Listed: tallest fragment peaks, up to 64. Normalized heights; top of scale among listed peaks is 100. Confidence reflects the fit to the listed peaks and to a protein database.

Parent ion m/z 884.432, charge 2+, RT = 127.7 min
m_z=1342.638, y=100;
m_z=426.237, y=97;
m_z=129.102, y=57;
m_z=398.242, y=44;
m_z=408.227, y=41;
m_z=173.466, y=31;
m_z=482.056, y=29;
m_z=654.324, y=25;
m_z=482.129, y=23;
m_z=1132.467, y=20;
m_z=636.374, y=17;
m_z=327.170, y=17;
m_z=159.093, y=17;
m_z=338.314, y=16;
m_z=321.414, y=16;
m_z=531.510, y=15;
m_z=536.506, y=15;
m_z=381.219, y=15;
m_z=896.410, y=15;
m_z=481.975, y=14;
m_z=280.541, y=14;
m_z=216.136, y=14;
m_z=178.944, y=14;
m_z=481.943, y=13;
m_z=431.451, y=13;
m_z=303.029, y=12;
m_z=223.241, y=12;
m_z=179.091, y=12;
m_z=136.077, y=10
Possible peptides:
  (pyro)-QSKVPLSEFDFSWSK	high
Formula: C83H118N18O25
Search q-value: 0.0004
Peaks accounted for: 654.324: y5 | 1342.638: y11 | 327.170: b3 | 426.237: b4 | 636.374: b6 | 129.102: y1-H2O | 216.136: y2-H2O | 408.227: b4-H2O | 398.242: a4 | 159.093: immonium W

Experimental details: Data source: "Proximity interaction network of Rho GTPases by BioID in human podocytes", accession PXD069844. Taxon: Homo sapiens. Sample conditions: material: immortalized podocytes, streptavidin pulldown; treatment: BioID bait Cdc42; genotype: wild type. Proteolysis was carried out with trypsin. The data come from Orbitrap Fusion.